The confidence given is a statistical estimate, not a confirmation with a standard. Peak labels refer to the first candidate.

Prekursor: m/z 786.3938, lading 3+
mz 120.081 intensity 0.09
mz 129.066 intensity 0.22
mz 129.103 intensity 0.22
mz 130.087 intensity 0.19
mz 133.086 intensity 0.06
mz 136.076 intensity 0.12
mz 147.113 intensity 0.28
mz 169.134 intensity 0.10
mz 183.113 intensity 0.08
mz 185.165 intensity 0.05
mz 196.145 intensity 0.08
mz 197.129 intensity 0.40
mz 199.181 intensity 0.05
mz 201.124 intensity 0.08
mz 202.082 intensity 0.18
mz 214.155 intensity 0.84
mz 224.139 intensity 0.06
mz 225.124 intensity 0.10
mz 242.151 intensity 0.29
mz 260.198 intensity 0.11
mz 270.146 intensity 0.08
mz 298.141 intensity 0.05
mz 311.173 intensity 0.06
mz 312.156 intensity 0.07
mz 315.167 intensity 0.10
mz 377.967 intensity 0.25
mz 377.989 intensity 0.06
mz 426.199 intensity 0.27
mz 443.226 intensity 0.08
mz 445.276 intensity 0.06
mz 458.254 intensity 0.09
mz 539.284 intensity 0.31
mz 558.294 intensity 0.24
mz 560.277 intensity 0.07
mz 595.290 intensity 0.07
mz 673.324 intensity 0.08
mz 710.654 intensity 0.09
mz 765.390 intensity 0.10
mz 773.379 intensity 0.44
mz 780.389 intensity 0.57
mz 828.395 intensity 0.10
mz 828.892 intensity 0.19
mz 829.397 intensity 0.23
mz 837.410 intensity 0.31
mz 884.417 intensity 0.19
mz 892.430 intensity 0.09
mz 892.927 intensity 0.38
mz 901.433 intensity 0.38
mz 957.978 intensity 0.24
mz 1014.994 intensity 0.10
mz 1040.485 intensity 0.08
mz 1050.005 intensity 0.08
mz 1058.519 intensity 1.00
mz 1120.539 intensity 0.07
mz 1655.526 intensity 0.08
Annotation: 147.11 is y1, 260.20 is y2, 445.28 is y4, 458.25 is y8^2, 558.29 is y10^2, 673.32 is y12^2, 773.38 is y14^2, 837.41 is y15^2, 901.43 is y16^2, 957.98 is y17^2, 1014.99 is y18^2, 1058.52 is y19^2, 242.15 is b2, 443.23 is b4, 892.43 is b16^2, 129.10 is y1-H2O, 130.09 is y1-NH3, 828.40 is y15-H2O^2, 828.89 is y15-NH3^2, 892.93 is y16-NH3^2, 1050.01 is y19-NH3^2, 224.14 is b2-H2O, 225.12 is b2-NH3, 311.17 is b3-H2O, 312.16 is b3-NH3, 426.20 is b4-NH3, 539.28 is b5-NH3, 1040.49 is b19-H2O^2, 214.16 is a2, 780.39 is precursor-H2O^3, 183.11 is int(IS-H2O), 201.12 is int(IS), 202.08 is int(SN), 315.17 is int(ISN), 829.40 is y15-NH3^2 isotope
Best hit: QISNLQQSIS[Formyl]DAEQRGENALK (prob. 80%); alternatively QISNLQQS[Formyl]ISDAEQRGENALK (prob. 10%); alternatively another sequence or form (prob. 10%)
Too few site-determining ions to place the modification firmly.
Protein: Keratin, type II cytoskeletal 1 (KRT1, P04264)
Species: Homo sapiens

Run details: Organism: Homo sapiens. The sample: strain: LX-2; material: hepatic stellate cell lysate (in vitro labeling); comparison: 20 µM DP-PT probe versus 20 µM DP-PT probe plus 100 µM DP. Proteins were subjected to digestion with trypsin. Fragmentation: HCD; instrument: Q Exactive.